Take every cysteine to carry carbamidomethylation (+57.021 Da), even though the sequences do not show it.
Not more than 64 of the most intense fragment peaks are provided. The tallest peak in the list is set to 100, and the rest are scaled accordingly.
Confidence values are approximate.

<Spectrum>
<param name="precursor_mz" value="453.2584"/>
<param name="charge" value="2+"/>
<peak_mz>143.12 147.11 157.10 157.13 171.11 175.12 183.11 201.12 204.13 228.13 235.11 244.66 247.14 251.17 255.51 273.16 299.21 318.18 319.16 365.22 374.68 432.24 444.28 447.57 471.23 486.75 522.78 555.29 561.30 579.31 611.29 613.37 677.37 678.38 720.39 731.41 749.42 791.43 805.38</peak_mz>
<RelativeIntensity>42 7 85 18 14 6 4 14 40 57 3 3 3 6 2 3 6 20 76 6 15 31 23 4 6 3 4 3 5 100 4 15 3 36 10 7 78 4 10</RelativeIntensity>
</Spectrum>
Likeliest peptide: GVAVFLN[Deamidated]GK, probability 0.99
Mods: deamidation on N7
Theoretical neutral mass: 904.5018 Da
Matched intensity: 76%
Cleavages seen: 7 of 8
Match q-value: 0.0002
Protein: DNA topoisomerase 2 top-2 (top-2, Q23670)
Residues: 287-295
Labelled peaks: 143.12 (internal VA-CO); 147.11 (y1); 157.10 (b2); 171.11 (internal VA); 204.13 (y2); 228.13 (b3); 247.14 (internal VF); 318.18 (internal AVF); 319.16 (y3); 432.24 (y4); 579.31 (y5); 678.38 (y6); 749.42 (y7)

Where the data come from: Taxonomy: Caenorhabditis elegans. Recorded for this sample: material: whole worm lysate, RNA bait pulldown; time: gravid adult; medium: NGM plates with E. coli HB101. The peptides result from digestion with trypsin. Source instrument: Q Exactive. Fragment peaks have been charge-reduced to 1+ wherever their charge could be determined.